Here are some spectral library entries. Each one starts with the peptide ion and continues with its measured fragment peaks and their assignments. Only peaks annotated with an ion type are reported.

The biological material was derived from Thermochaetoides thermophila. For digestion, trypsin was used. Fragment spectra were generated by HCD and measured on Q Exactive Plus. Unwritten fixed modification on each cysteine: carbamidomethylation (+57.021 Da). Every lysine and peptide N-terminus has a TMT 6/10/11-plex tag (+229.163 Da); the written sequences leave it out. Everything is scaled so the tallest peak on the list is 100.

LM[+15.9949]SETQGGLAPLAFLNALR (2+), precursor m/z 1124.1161
120.0801 Th, 2 [imm F]
175.1184 Th, 4 [y1]
230.1696 Th, 10 [whole tag]
282.1794 Th, 2 [int(LAP)]
315.2582 Th, 4 [a1]
343.2528 Th, 7 [b1]
426.2904 Th, 2 [b2-CH4SO]
456.2532 Th, 1 [y4-NH3]
473.2795 Th, 1 [y4]
490.2897 Th, 2 [b2]
513.3229 Th, 2 [b3-CH4SO]
586.3665 Th, 1 [y5]
642.3652 Th, 4 [b4-CH4SO]
678.3649 Th, 1 [a4]
706.3650 Th, 3 [b4]
733.4315 Th, 1 [y6]
743.4133 Th, 3 [b5-CH4SO]
804.4724 Th, 2 [y7]
807.4111 Th, 1 [b5]
871.4691 Th, 4 [b6-CH4SO]
928.4963 Th, 1 [b7-CH4SO]
935.4693 Th, 2 [b6]
985.5137 Th, 3 [b8-CH4SO]
997.5862 Th, 1 [y9-NH3]
1014.6073 Th, 11 [y9]
1049.4999 Th, 1 [b8]
1085.6466 Th, 4 [y10]
1092.1199 Th, 100 [precursor-CH4SO++]
1098.5985 Th, 4 [b9-CH4SO]
1115.1195 Th, 2 [precursor-H2O++]
1115.6147 Th, 5 [precursor-NH3++]
1162.5933 Th, 2 [b9]
1169.6350 Th, 7 [b10-CH4SO]
1233.6371 Th, 6 [b10]
1255.7419 Th, 2 [y12]
1312.7761 Th, 5 [y13]
1440.8330 Th, 4 [y14]
1541.8831 Th, 4 [y15]
1670.9136 Th, 1 [y16]
1757.9539 Th, 2 [y17]
1840.9888 Th, 1 [y18-CH4SO]
1841.9838 Th, 2 [y18-CH4SO 13C]
Confidence: 99%